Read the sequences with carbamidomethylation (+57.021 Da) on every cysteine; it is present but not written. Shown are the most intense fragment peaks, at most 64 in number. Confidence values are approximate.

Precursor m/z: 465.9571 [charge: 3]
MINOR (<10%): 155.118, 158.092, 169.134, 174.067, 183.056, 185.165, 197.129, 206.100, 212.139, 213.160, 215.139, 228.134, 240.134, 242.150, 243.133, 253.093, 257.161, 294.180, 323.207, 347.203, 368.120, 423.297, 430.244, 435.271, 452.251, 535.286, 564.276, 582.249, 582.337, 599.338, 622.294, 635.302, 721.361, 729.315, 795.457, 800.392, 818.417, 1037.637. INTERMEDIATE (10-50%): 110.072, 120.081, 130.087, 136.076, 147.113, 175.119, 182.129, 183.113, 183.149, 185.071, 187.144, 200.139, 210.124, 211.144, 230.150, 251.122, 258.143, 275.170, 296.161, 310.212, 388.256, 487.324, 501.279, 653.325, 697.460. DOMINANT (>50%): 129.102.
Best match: QVLETKPIVLQK, confident, 99%
Modified residues: none
Monoisotopic mass: 1394.8497 Da
Mass error: -0.2 ppm
Intensity explained: 40%
Bonds covered: 6 of 11
Annotated peaks:
  129.102 y1-H2O
  130.087 y1-NH3
  147.113 y1
  200.139 a2
  210.124 b2-H2O
  228.134 b2
  257.161 y2-H2O
  258.143 y2-NH3
  275.170 y2
  310.212 int. PIV
  323.207 b3-H2O
  388.256 y3
  423.297 int. PIVL
  452.251 b4-H2O
  487.324 y4
  697.460 y6
  1037.637 y9-H2O

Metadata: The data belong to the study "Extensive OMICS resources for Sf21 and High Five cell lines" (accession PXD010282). The study covers Spodoptera frugiperda and Trichoplusia ni. Sample conditions: strain: Sf21; material: cells; extract: tryptic peptides, high pH reversed-phase prefractionated; method: MaxQuant Andromeda peak list, HCD FTMS. The enzyme used for digestion was trypsin. Processing: isotope clusters collapsed and converted to charge 1; other peaks left as measured.